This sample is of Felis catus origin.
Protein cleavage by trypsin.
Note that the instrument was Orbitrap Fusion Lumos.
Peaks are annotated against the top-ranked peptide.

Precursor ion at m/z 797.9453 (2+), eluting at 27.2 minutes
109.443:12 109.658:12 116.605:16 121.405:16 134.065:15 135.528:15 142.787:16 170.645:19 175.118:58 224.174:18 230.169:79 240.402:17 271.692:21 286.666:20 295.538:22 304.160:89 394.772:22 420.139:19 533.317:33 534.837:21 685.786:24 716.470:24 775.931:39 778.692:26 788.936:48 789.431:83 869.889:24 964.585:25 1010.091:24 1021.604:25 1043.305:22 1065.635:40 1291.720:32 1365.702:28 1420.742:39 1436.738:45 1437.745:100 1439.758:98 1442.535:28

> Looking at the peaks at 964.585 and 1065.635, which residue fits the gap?
The gap is 101.050, which matches threonine (T), residue mass 101.048.

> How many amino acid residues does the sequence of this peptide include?
Residues: 9.

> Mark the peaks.
175.12 y1, 304.16 y2, 716.47 b2, 964.59 b4, 1065.64 b5, 533.32 b5++, 1291.72 b7, 788.94 parent-H2O++, 789.43 parent-NH3++, 230.17 intact tag

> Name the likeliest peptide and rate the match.
[+229.1629]-K[+229.1629]ETFTPEER
Certainty: 98%

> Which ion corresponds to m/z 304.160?
m/z 304.160 corresponds to y2, i.e. the last 2 residues (ER), charge 1+.

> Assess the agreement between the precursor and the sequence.
-0.5 ppm, based on a calculated m/z of 797.9457.

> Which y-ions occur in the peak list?
y1 and y2.

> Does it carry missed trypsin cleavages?
The sequence shows 1: after K1.